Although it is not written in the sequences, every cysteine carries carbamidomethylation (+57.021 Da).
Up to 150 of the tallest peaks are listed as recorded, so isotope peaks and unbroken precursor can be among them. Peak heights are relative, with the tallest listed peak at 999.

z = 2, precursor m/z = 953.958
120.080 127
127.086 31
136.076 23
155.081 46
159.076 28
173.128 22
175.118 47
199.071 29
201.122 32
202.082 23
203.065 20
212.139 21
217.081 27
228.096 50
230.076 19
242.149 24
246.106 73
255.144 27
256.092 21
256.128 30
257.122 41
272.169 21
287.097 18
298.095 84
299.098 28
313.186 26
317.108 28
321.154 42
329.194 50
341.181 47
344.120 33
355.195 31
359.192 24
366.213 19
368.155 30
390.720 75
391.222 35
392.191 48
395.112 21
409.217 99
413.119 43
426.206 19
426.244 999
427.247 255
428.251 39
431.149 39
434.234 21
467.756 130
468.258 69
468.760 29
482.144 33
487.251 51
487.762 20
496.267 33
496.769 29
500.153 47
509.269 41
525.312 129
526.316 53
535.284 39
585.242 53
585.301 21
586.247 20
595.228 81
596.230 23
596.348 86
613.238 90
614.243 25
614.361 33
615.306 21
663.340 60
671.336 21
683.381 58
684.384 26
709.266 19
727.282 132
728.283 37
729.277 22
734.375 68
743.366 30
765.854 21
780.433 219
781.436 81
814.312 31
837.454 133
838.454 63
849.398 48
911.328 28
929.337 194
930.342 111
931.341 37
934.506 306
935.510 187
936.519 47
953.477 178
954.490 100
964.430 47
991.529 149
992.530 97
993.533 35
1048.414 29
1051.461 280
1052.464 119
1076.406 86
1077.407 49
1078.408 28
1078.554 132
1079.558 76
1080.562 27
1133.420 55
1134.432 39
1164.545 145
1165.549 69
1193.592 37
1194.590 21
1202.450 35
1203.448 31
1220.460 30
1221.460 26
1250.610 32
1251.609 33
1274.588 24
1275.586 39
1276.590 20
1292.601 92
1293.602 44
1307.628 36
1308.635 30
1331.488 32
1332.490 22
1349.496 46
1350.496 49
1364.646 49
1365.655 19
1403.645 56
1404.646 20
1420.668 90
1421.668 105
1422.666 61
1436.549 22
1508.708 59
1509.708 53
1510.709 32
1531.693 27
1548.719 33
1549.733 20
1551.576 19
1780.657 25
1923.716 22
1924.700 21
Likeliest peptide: SASLQQQISDDAGATTSAR (prob. 0.99)
PTMs: none | Bond coverage: 14 of 18 | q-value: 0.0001 | Taxon: Mus musculus | Precursor neutral mass: 1905.901 Da
Ion assignments: b2 = 159.076, y1 = 175.118, b3-H2O = 228.096, b3 = 246.106, b4-H2O = 341.181, b4 = 359.192, y4 = 434.234, b5 = 487.251, y5 = 535.284, b6 = 615.306, y7 = 663.340, y8 = 734.375, b7 = 743.366, y15-H2O++ = 765.854, y9 = 849.398, y10 = 964.430, y11 = 1051.461, y11 isotope = 1052.464, y12 = 1164.545, y12 isotope = 1165.549, y13-H2O = 1274.588, y13-NH3 = 1275.586, y13-NH3 isotope = 1276.590, y13 = 1292.601, y13 isotope = 1293.602, y14-NH3 = 1403.645, y14-NH3 isotope = 1404.646, y14 = 1420.668, y15-NH3 = 1531.693, y15 = 1548.719, y15 isotope = 1549.733
Another precursor seems to contribute: HCDSINSDFGSESGGGGDSGPGPSAVPGPR (3+, m/z 953.07): y2 = 272.169, b2 = 298.095, y3 = 329.194, b3 = 413.119, y4 = 426.244, b4 = 500.153, y5 = 525.312, y6 = 596.348, b5 = 613.238, y7 = 683.381, b6 = 727.282, y8 = 780.433, b7 = 814.312, y9 = 837.454, b8 = 929.337, y10 = 934.506, y11 = 991.529, b9 = 1076.406, y12 = 1078.554, b10 = 1133.420, y13 = 1193.592, b11 = 1220.460, y14 = 1250.610, y15 = 1307.628, b12 = 1349.496, y16 = 1364.646, y17 = 1421.668, y18 = 1508.708

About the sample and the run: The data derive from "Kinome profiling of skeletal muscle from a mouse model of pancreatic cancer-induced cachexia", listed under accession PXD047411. Species sampled: Mus musculus. Sample conditions: strain: C57BL/6J; material: quadriceps muscle; extract: multiplexed kinase inhibitor bead enrichment. The peptides come from proteins digested with trypsin. Instrument: Q Exactive HF (fragmentation by HCD).